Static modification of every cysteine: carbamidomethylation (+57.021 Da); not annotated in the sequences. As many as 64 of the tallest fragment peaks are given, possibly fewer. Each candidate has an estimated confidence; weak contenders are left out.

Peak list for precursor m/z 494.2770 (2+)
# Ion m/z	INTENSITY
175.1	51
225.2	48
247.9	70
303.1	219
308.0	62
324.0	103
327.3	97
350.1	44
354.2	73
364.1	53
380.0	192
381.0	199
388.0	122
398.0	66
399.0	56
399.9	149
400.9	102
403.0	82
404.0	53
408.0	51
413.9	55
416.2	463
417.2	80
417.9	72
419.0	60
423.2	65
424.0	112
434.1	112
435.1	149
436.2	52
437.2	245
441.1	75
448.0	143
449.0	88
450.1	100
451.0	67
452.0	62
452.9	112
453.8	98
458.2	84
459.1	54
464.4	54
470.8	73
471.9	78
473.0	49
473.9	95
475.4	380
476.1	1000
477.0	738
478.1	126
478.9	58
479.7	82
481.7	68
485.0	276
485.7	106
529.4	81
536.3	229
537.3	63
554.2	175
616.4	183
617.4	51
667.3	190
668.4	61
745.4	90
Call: ELESILQR
Conf.: 99%
Modifications: none; Elemental formula: C42H74N12O15; Theoretical neutral mass: 986.5397 Da; Matched intensity: 22%; Cleavages seen: 6 of 7; From protein: Homeobox protein Rhox5 (Rhox5, P52651); Order taken from the database: E1-L2
Peaks accounted for: y1 at 175.1 | b2-H2O at 225.2 | y2 at 303.1 | b3-H2O at 354.2 | y3 at 416.2 | y3 isotope at 417.2 | b4-H2O at 441.1 | y4 at 529.4 | b5-H2O at 554.2 | y5 at 616.4 | y5 isotope at 617.4 | b6-H2O at 667.3 | b6-H2O isotope at 668.4 | y6 at 745.4

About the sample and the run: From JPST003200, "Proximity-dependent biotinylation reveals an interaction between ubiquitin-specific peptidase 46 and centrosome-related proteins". In terms of species, the sample is from Mus musculus. Sample conditions: strain: Neuro2a; material: cells; treatment: biotin; extract: streptavidin pull-down, SDS-PAGE gel slice, in-gel trypsin digest; method: nanoLC C18, LTQ-Orbitrap Velos Pro, data-dependent CID. Protease: trypsin. Low-resolution MS/MS; allow 0.5 m/z on fragment masses.